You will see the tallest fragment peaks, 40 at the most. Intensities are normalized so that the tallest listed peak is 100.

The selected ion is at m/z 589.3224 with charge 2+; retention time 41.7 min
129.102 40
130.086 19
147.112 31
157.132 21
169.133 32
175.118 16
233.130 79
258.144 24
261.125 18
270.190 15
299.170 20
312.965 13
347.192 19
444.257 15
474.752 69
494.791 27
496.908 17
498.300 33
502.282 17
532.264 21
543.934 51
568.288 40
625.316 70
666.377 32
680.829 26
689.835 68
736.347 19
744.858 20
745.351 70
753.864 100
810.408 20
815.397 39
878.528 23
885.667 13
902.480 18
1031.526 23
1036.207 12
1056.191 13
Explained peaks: 129.102 y1-H2O; 498.300 b4; 147.112 y1; 258.144 y2-H2O; 1031.526 b8; 347.192 y3; 130.086 y1-NH3; 902.480 b7; 270.190 b2
Candidate peptides:
#1 RIIDWFAEK (confidence 0.98)
Modified residues: none | Molecular formula: C56H84N14O14 | Monoisotopic mass: 1176.6291 Da | Error: +0.9 ppm | Bonds covered: 5 of 8 | From protein: Trehalose monomycolate exporter MmpL3 (mmpL3, A0QP27) | Species: Mycolicibacterium smegmatis | Order taken from the database: R1-I2, I3-D4, W5-F6

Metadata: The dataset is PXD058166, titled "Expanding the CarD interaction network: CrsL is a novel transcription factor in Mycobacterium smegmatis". The sample comes from Mycolicibacterium smegmatis. Sample details: material: cells; genotype: CarD-FLAG; treatment: anhydrotetracycline induction; dose: 1 ng/mL anhydrotetracycline; time: stationary phase (24 h); medium: Middlebrook 7H9 with 0.2% glycerol and 0.05% Tween 80; extract: anti-FLAG immunoprecipitation eluate. Proteins were cut into peptides with trypsin. For these measurements the instrument was Orbitrap Fusion Lumos and fragmentation was done by HCD.